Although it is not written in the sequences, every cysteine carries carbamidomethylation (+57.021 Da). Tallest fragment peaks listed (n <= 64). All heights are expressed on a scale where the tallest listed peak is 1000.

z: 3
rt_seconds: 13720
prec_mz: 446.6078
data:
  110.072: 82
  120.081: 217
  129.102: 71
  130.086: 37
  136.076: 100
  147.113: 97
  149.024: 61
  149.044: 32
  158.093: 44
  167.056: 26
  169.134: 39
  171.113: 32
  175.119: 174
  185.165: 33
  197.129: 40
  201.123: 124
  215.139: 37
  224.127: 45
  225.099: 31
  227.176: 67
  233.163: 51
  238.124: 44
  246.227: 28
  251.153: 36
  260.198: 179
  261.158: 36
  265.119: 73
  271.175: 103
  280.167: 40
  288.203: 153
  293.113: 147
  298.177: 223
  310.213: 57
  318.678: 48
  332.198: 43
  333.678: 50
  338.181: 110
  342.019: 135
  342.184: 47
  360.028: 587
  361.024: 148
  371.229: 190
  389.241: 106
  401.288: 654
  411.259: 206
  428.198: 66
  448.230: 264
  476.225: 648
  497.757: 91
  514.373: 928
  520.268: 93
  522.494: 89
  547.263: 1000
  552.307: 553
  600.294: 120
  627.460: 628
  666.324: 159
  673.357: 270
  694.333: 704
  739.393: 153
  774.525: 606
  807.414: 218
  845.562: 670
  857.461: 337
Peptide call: QNIHAFLLLLR - 99%
Monoisotopic mass: 1336.7979 Da
Precursor mass error: +2.7 ppm
Explained intensity: 58%
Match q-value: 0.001
Protein: Nucleolar protein 9 (BN1205_086490, V4YZN6)
Location: 188-198
Explained peaks: 175.119: y1, 288.203: y2, 401.288: y3, 514.373: y4, 627.460: y5, 774.525: y6, 845.562: y7, 158.093: y1-NH3, 271.175: y2-NH3, 225.099: b2-H2O, 338.181: b3-H2O, 476.225: b4-NH3, 238.124: b4-H2O 2+, 547.263: b5-NH3, 694.333: b6-NH3, 807.414: b7-NH3, 227.176: internal-LL, 251.153: internal-IH, 261.158: internal-FL, 332.198: internal-AFL, 110.072: imm. H, 120.081: imm. F
Another precursor seems to contribute: TPVLFDIYEIK, 3+, precursor 446.58. Ions: 147.113: y1, 260.198: y2, 298.177: b3, 389.241: y3, 411.259: b4, 552.307: y4, 673.357: b6

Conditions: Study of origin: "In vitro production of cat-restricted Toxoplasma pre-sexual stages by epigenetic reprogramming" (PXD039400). Organisms in this study: Homo sapiens and Toxoplasma gondii RH. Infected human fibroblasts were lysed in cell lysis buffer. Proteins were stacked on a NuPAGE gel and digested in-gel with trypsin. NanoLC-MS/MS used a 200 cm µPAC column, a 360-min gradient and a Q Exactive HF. Recorded for this sample: strain: RH AP2XII-1 mAID / AP2XI-2 mAID; material: infected human foreskin fibroblast cells; genotype: AP2XII-1 and AP2XI-2 conditional double knockdown (auxin-inducible degron); treatment: indole-3-acetic acid (AP2 depletion); time: 48 h; medium: DMEM with 10% fetal bovine serum. Digestion enzyme: trypsin. Run on Q Exactive HF.